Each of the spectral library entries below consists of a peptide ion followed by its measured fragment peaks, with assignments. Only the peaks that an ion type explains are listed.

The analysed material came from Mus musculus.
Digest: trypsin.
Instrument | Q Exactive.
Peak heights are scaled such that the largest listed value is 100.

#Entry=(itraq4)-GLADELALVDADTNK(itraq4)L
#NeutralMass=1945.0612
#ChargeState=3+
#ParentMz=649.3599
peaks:
630.321	100 b5
814.443	98 b7
743.406	64 b6
501.278	35 b4
920.483	33 y7
404.300	24 y2
805.454	23 y6
145.109	22 cleaved tag
619.391	21 y4
927.524	12 b8
715.414	11 a6
1019.543	11 y8
603.326	10 int(DTNK(itraq4))
734.420	10 y5
788.428	9 y6-NH3
187.071	9 int(AD)
386.251	9 b3
159.076	8 int(AD-CO)
102.055	7 E immonium
Posterior probability: 0.99

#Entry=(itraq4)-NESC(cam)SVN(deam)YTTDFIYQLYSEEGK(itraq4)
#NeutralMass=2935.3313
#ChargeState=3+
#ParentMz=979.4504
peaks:
136.076	100 Y immonium
936.383	92 b7
120.081	66 F immonium
348.235	64 y2
261.159	55 int(FI)
856.418	53 y6
693.350	51 y5
291.215	47 y1
233.164	41 int(FI-CO)
1099.448	29 b8
477.278	24 y3
803.348	23 b6-H2O
145.109	23 cleaved tag
292.129	21 int(YQ)
704.274	21 b5-H2O
722.288	20 b5
969.498	20 y7
821.356	19 b6
265.118	18 int(YT)
635.256	17 b4
251.102	17 int(YS)
424.223	16 int(FIY)
249.159	16 int(IY-CO)
277.154	12 int(IY)
475.226	12 b3
606.323	12 y4
259.152	12 b1
318.127	12 int(TTD)
607.262	11 a4
1416.577	11 b11
217.081	10 int(ES)
1260.620	10 y9
388.195	9 b2
Posterior probability: 0.99